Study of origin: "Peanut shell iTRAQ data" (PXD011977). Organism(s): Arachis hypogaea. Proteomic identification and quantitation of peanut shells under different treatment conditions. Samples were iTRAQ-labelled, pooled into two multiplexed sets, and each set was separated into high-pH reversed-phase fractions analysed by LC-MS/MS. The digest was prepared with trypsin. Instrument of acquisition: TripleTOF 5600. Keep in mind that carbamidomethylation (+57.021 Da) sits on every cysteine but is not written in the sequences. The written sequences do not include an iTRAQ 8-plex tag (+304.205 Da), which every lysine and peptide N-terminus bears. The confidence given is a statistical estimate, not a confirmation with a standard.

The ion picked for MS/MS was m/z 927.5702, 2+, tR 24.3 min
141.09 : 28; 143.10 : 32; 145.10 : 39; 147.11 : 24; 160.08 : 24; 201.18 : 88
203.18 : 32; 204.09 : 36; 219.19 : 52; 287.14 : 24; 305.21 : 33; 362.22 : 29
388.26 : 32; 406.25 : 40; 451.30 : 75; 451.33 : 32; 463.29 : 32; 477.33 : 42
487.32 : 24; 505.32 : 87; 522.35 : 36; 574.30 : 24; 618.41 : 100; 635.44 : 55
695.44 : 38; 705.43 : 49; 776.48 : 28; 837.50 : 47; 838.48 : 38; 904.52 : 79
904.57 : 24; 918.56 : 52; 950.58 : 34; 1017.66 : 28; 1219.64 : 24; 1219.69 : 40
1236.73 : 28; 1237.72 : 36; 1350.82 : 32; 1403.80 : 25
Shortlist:
#1 TVISAQISDIAK: 99%
Monoisotopic mass: 1853.1083 Da | Mass error: +9.4 ppm | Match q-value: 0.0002 | Source protein: Alpha-galactosidase (Ahy_B10g101837, A0A444X0K5) | Residues: 588-599 | Precursor neutral mass: 1853.126 Da | Order not shown by the fragments: T1-V2, S8-D9
Fragment ions: 451.33 (y1), 477.33 (a2), 487.32 (b2-18), 505.32 (b2), 522.35 (y2), 618.41 (b3), 635.44 (y3), 705.43 (b4), 776.48 (b5), 837.50 (y5), 918.56 (prec-18(2+)), 950.58 (y6), 1219.69 (b9), 1236.73 (y9), 1403.80 (b11)